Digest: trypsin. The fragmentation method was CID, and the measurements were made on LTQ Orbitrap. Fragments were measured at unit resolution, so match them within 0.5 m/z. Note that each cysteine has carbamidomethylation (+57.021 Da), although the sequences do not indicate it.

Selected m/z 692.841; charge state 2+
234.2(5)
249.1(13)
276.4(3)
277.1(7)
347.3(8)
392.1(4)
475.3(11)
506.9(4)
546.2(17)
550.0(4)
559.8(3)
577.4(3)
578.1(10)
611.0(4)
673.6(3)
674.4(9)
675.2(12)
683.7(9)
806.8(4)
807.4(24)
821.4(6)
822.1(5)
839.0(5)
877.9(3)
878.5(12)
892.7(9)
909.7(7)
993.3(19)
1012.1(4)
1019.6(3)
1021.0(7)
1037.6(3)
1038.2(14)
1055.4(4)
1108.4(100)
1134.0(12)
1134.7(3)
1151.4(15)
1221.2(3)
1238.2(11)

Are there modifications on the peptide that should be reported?
None.

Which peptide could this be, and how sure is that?
YLDDANFAQISK - confident

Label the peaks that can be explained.
234.2 y2
475.3 y4
546.2 y5
807.4 y7
878.5 y8
993.3 y9
1108.4 y10
277.1 b2
392.1 b3
506.9 b4
578.1 b5
1038.2 b9
1151.4 b10
1238.2 b11
821.4 b7-H2O
822.1 b7-NH3
249.1 a2
550.0 a5
347.3 y3 or y6++
675.2 b6-NH3 or y6-H2O
683.7 p-H2O++